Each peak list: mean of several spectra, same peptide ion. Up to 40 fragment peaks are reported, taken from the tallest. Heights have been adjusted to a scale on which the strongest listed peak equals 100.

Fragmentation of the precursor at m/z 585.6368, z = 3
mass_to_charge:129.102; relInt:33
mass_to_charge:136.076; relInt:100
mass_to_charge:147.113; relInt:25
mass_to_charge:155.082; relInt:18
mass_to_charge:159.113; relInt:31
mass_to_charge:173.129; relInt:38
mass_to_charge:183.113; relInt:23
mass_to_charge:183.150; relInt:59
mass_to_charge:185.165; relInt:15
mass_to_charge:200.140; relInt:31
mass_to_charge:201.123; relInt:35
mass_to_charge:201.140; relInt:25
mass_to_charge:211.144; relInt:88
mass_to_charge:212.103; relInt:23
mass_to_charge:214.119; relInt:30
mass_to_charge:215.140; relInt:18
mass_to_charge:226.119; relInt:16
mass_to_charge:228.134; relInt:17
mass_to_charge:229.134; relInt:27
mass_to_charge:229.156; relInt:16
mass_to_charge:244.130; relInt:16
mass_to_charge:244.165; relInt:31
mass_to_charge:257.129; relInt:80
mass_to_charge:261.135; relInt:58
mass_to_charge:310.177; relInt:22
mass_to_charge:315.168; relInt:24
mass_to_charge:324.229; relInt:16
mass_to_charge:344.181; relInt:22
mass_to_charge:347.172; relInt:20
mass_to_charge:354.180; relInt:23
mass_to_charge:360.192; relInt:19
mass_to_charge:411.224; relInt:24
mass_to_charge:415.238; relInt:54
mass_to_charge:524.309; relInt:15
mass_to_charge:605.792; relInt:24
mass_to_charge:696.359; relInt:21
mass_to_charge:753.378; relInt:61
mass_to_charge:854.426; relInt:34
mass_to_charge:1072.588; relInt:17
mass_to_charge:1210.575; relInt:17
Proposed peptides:
1) VTVNIPGGYTGGDITYK 0.99
Molecular formula: C79H123N19O26
Calculated mass: 1753.8887 Da
Explained intensity: 41%
Order not shown by the fragments: V1-T2, V3-Y9, G12-D13
Annotated peaks: y1-H2O 129.102; immonium Y 136.076; y1 147.113; a2 173.129; b2-H2O 183.113; b2 201.123; int(PGG) 212.103; y2 310.177; int(TVN) 315.168; y3 411.224; y4 524.309; y12-H2O 2+ 605.792; y6 696.359; y7 753.378; y8 854.426; y12-H2O 1210.575

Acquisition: Sample species: Escherichia coli. Tandem mass spectra were obtained by HCD.